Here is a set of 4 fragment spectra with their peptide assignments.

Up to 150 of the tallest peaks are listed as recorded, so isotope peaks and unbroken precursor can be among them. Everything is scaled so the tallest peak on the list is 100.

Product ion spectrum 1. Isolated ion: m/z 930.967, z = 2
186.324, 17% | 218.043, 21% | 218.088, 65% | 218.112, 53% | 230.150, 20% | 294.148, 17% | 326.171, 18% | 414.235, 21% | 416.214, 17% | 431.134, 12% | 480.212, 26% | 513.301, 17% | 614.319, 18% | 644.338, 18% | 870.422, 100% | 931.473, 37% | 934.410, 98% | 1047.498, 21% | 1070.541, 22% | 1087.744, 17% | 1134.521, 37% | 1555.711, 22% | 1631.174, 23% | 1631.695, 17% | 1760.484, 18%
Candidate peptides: {"LKGDVDVSLPEVEGEM[Oxidation]K": "high, 90%"}
Mods: oxidation on M16; Chemical formula: C79H133N19O30S; Calculated monoisotopic mass: 1859.9186 Da; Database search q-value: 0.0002; From protein: Neuroblast differentiation-associated protein AHNAK (AHNAK, Q09666); Position in protein: 1337-1353
Fragment annotation: 230.150 is y2-CH4SO, 294.148 is y2, 326.171 is int PEV, 414.235 is b4, 416.214 is y4-CH4SO, 480.212 is y4, 513.301 is b5, 870.422 is y8-CH4SO, 934.410 is y8, 1047.498 is y9, 1134.521 is y10

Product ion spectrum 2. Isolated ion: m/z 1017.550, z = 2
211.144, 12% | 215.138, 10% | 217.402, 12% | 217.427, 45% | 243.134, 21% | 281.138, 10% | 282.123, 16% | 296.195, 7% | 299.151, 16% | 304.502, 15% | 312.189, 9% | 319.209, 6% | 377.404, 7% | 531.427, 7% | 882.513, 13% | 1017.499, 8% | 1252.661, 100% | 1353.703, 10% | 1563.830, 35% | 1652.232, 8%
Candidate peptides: {"ELVEPLTPSGEAPNQALLR": "high, 90%"}
Mods: none; Chemical formula: C89H148N24O30; Calculated monoisotopic mass: 2033.0793 Da; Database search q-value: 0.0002; From protein: Epidermal growth factor receptor (EGFR, P00533); Position in protein: 687-705
Fragment annotation: 211.144 is int PL, 215.138 is a2, 243.134 is b2, 312.189 is int PLT, 882.513 is y8, 1252.661 is y12, 1353.703 is y13, 1563.830 is y15

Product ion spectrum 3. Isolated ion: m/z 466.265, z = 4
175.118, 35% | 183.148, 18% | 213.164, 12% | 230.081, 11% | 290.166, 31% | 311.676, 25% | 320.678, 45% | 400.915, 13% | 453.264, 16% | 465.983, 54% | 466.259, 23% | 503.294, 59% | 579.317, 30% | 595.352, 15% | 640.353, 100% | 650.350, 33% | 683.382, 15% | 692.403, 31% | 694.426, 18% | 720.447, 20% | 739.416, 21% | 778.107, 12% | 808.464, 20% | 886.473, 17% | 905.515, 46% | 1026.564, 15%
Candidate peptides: {"APIRPDIVNFVHTNLR": "high, 90%"}
Mods: none; Chemical formula: C84H136N26O22; Calculated monoisotopic mass: 1861.0323 Da; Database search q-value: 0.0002; From protein: Large ribosomal subunit protein uL4 (RPL4, P36578); Position in protein: 30-45
Fragment annotation: 175.118 is y1, 311.676 is y5-H2O++, 320.678 is y5++, 466.259 is prec++++, 503.294 is y4, 640.353 is y5, 650.350 is b6, 692.403 is int PIRPDI, 739.416 is y6, 886.473 is y7

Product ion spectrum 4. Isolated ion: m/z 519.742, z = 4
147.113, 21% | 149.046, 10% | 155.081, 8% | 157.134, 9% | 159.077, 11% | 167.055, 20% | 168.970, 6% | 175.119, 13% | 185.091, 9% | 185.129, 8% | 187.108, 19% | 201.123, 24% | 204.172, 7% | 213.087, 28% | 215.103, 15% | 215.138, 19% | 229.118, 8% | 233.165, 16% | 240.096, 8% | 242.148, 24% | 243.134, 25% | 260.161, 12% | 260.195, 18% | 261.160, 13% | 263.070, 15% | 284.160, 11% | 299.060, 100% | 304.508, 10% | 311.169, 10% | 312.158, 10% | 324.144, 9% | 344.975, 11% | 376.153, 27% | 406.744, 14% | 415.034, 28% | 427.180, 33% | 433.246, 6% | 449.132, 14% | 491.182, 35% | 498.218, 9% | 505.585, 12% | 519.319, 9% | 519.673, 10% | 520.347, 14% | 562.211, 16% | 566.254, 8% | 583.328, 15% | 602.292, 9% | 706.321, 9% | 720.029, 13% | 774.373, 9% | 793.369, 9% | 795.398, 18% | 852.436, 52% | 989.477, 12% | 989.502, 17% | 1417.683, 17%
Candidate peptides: {"M[Oxidation]DIDAPDVDVHGPDWHLK": "very high, 99%"}
Mods: oxidation on M1; Chemical formula: C91H134N24O30S; Calculated monoisotopic mass: 2074.9418 Da; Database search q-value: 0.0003; From protein: Neuroblast differentiation-associated protein AHNAK (AHNAK, Q09666); Position in protein: 2030-2047
Fragment annotation: 147.113 is y1, 260.195 is y2, 263.070 is b2, 312.158 is b3-CH4SO, 376.153 is b3, 427.180 is b4-CH4SO, 491.182 is b4, 498.218 is b5-CH4SO, 505.585 is y13+++, 562.211 is b5, 583.328 is y4, 602.292 is y10++, 795.398 is y6, 852.436 is y7, 989.502 is y8, 1417.683 is y12

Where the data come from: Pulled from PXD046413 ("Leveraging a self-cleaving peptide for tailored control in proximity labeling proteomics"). The sample was sourced from Homo sapiens. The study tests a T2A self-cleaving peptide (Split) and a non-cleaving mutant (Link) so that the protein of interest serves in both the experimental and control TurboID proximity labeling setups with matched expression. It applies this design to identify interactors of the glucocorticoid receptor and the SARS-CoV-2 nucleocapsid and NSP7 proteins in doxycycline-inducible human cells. enzyme=trypsin. Spectrometer: Q Exactive HF. The software merged each recognised isotope cluster into one peak at charge 1.